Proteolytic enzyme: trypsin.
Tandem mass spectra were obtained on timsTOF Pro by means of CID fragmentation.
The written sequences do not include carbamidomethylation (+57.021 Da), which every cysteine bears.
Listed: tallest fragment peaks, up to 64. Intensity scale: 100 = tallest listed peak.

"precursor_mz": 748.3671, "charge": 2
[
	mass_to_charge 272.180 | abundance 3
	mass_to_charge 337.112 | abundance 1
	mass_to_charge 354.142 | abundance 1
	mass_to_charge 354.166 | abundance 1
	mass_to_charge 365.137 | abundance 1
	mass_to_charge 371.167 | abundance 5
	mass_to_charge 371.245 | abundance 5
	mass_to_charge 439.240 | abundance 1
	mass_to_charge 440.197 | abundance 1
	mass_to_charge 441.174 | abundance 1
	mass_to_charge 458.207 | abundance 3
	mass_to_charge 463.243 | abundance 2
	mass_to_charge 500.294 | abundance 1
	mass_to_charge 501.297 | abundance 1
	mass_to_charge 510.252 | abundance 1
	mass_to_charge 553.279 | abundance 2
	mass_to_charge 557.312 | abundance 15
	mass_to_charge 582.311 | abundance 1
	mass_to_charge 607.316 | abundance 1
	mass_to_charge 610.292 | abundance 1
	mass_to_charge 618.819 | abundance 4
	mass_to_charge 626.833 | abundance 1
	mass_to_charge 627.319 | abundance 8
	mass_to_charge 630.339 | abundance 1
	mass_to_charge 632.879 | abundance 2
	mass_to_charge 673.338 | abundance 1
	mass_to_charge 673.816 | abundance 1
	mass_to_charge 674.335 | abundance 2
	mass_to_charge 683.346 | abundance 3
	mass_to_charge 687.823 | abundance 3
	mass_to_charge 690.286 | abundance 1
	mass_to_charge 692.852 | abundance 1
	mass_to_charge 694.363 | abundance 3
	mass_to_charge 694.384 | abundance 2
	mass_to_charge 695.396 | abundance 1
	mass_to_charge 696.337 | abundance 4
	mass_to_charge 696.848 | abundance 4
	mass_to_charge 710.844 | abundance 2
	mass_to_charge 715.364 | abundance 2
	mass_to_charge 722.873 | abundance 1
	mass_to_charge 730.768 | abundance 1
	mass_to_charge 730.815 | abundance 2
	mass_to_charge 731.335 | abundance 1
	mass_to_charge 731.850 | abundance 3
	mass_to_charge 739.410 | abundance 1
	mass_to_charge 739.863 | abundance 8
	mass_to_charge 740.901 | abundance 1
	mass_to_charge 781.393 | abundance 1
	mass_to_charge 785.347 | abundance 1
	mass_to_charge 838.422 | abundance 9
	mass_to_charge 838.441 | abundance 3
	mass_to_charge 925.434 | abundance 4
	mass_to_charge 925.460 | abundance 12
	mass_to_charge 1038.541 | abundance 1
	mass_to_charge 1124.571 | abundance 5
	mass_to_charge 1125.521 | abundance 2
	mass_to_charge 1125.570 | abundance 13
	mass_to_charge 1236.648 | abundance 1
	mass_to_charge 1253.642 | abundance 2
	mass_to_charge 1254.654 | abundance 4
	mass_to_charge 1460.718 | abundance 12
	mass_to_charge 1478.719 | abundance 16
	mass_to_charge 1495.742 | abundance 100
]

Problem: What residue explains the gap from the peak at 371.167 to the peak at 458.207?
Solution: Gap of 87.040 observed, consistent with residue mass 87.032 for serine (S).

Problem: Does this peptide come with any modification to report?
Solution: Modifications to report: none.

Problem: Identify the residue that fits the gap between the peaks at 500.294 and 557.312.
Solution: The observed gap, 57.018, agrees with the residue mass of glycine (G), 57.021.

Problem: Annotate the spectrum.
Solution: 371.245 y3 | 500.294 y4 | 557.312 y5 | 694.363 y6 | 781.393 y7 | 838.422 y8 | 925.460 y9 | 1038.541 y10 | 1125.570 y11 | 1253.642 y12 | 627.319 y12 2+ | 371.167 b3 | 458.207 b4 | 1125.521 b11 | 618.819 y12-NH3 2+ | 354.142 b3-NH3 | 440.197 b4-H2O | 441.174 b4-NH3 | 553.279 b5-H2O | 785.347 b8-NH3 | 739.863 precursor-NH3 2+ | 1495.742 precursor

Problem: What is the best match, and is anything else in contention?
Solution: NQQSLSGSHGEVPR
Probability correct: 99%

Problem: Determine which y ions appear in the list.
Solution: y3, y4, y5, y6, y7, y8, y9, y10, y11 and y12.

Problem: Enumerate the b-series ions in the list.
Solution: b3, b4 and b11.